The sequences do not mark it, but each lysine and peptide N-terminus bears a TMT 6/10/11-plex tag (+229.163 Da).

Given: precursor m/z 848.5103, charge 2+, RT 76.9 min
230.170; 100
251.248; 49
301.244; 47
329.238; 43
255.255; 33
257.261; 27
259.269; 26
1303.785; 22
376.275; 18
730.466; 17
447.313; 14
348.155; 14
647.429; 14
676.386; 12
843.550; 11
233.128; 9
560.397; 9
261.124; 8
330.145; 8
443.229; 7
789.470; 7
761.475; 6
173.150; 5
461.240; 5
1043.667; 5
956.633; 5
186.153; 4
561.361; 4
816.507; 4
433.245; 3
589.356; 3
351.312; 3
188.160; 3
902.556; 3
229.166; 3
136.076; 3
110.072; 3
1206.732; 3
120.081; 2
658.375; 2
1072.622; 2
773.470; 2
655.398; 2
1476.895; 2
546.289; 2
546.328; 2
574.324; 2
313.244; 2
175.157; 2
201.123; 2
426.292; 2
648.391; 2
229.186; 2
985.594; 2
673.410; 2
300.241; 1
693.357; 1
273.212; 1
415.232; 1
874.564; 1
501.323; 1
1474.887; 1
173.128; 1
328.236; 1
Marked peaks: y1+ at 376.275 | y2+ at 447.313 | y3+ at 560.397 | y4+ at 647.429 | b1+ at 329.238 | b2+ at 426.292 | b3+ at 589.356 | b4+ at 676.386 | b5+ at 789.470 | b6+ at 902.556 | y5-CH4SO+ at 730.466 | y6-CH4SO+ at 843.550 | y7-CH4SO+ at 956.633 | y8-CH4SO+ at 1043.667 | y9-CH4SO+ at 1206.732 | y10-CH4SO+ at 1303.785 | b4-H2O+ at 658.375 | b7-CH4SO+ at 985.594 | b8-CH4SO+ at 1072.622 | a1+ at 301.244 | a3+ at 561.361 | a4+ at 648.391 | a5+ at 761.475 | a6+ at 874.564 | prec-CH4SO++ at 816.507 | internal-PYS-H2O at 330.145 | internal-PYS at 348.155 | internal-PYSI at 461.240 | internal-PYSIL at 574.324 | immonium Y at 136.076 | tag ion at 230.170
Candidate: VPYSILM(ox)SLAK (prob. 99%)
Modifications: oxidation on M7
Error: +0.8 ppm
Explained intensity: 64%
Cleavages seen: 10 of 10
Protein match: Water stress and hypersensitive response domain-containing protein (KIW84_045346, A0A9D5AWM0)
Location: 96-106

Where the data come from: Material from Lathyrus oleraceus subsp. oleraceus was analysed. Sample conditions: material: seed protein isolate. The sample was digested using trypsin. MS instrument: Q Exactive.